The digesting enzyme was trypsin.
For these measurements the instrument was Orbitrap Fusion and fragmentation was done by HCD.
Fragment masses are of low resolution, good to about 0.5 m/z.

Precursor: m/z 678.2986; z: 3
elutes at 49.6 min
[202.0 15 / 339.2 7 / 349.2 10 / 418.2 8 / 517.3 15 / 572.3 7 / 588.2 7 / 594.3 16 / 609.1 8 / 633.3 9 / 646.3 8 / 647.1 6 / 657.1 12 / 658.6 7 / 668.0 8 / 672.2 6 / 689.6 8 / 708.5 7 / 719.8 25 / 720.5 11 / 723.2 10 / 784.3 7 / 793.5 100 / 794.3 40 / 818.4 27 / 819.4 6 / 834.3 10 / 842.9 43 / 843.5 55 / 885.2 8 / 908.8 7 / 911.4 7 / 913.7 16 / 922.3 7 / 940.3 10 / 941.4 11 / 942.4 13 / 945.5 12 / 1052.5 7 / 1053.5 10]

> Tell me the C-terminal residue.
Arginine (R).

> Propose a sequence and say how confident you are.
- SGGM[Oxidation]VFGRDEYGDEVGWR	confident

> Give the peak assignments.
202.0 [b3] | 349.2 [b4] | 418.2 [y3] | 517.3 [y4] | 646.3 [y5] | 719.8 [y12++] | 784.3 [y13-H2O++] | 793.5 [y13++] | 818.4 [y7] | 819.4 [y7 isotope] | 842.9 [y14++] | 1052.5 [b10]

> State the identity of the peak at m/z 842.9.
Peak m/z 842.9 -> y14++: the last 14 residues (VFGRDEYGDEVGWR), charge 2+.

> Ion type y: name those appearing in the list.
y3, y4, y5, y7, y12, y13 and y14.

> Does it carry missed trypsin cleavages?
The number of missed sites is 1: after R8.